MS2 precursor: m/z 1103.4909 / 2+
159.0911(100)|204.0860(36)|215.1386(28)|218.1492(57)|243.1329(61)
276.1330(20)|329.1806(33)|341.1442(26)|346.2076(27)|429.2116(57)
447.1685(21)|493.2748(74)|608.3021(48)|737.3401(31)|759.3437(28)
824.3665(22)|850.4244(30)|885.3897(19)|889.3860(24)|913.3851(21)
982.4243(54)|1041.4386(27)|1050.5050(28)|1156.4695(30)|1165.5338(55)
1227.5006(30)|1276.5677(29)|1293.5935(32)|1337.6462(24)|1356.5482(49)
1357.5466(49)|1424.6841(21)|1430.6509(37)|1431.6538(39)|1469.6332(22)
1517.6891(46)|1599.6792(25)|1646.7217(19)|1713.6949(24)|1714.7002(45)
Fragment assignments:
* 159.0911 = imm(W)
* 215.1386 = a(2)
* 218.1492 = y(2)
* 243.1329 = b(2)
* 276.1330 = int FQ
* 329.1806 = y(3)-17
* 346.2076 = y(3)
* 429.2116 = b(3)
* 447.1685 = int EWM
* 493.2748 = y(4)
* 608.3021 = y(5)
* 737.3401 = y(6)
* 759.3437 = y(13)(2+)
* 850.4244 = y(7)
* 885.3897 = a(7)
* 889.3860 = y(15)(2+)
* 913.3851 = b(7)
* 982.4243 = y(16)(2+)
* 1041.4386 = b(8)
* 1050.5050 = y(9)
* 1156.4695 = b(9)
* 1165.5338 = y(10)
* 1227.5006 = b(10)
* 1276.5677 = y(11)-17
* 1293.5935 = y(11)
* 1356.5482 = b(11)
* 1357.5466 = b(11) 13C
* 1430.6509 = y(12)
* 1431.6538 = y(12) 13C
* 1469.6332 = b(12)
* 1517.6891 = y(13)
* 1646.7217 = y(14)
* 1713.6949 = b(14)
* 1714.7002 = b(14) 13C
Proposed peptides: {"IEWMESHQDAELEDFQAK": "99%"}
Mods: none
Chemical formula: C96H140N24O34S
Error: -0.5 ppm
Bonds covered: 15 of 17
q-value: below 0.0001
Protein match: Endoplasmic reticulum chaperone BIP (HSPA5, A0A671V0X6)
Organism: Sparus aurata
Residues the ladder does not order: I1-E2, A17-K18

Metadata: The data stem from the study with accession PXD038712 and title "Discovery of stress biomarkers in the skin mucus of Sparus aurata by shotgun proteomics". The sample material stems from Sparus aurata. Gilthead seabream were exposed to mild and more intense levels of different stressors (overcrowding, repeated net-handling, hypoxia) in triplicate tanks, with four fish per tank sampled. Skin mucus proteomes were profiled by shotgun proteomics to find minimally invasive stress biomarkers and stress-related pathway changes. Recorded for this sample: material: skin mucus; treatment: hypoxia. Peptides were generated by digestion with trypsin. Spectra were acquired on Q Exactive.